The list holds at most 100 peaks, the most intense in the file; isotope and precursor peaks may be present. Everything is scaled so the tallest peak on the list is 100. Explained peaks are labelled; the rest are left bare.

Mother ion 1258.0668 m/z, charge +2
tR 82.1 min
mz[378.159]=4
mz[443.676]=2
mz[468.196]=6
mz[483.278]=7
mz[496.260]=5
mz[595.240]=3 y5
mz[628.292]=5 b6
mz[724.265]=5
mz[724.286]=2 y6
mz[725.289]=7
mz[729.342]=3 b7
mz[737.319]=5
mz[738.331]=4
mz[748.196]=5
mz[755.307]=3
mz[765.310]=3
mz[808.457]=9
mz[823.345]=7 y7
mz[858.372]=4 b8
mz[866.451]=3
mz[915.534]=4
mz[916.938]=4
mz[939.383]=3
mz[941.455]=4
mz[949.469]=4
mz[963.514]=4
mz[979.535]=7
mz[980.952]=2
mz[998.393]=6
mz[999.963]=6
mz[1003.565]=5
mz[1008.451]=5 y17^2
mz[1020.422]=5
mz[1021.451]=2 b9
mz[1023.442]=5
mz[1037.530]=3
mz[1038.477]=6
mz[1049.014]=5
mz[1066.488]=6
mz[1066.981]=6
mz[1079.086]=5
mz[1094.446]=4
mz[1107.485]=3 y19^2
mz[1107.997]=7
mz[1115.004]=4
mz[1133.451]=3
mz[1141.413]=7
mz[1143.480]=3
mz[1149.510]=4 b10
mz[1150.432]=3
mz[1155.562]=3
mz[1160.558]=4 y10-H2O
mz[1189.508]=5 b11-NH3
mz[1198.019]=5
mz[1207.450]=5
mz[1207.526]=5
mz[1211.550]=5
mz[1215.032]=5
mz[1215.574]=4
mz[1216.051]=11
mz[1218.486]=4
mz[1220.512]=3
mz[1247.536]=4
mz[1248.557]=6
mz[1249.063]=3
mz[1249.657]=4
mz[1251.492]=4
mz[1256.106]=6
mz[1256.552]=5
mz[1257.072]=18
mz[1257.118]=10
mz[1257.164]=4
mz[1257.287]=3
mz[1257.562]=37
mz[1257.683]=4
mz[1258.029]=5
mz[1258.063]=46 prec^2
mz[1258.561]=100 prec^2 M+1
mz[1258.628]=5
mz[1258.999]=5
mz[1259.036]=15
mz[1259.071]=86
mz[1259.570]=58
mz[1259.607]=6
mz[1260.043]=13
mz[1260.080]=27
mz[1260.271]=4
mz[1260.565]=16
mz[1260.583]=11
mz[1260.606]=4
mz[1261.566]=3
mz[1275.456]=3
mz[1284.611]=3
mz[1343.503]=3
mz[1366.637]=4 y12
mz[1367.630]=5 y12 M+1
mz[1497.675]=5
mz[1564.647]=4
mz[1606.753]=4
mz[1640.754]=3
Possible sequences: {"SVDPTQTEYQGMIEIVEEGDM(+15.99)K": "90%"}
Modifications: oxidation on M21
Chemical formula: C105H167N25O42S2
Precursor mass error: +1.9 ppm
Backbone bonds with an ion: 10 of 21
Source protein: Cold shock domain-containing protein E1 (CSDE1, O75534)
Position in protein: 607-628

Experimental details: The analysed material came from Homo sapiens. The proteins were cleaved with trypsin. The mass spectrometer was timsTOF Pro.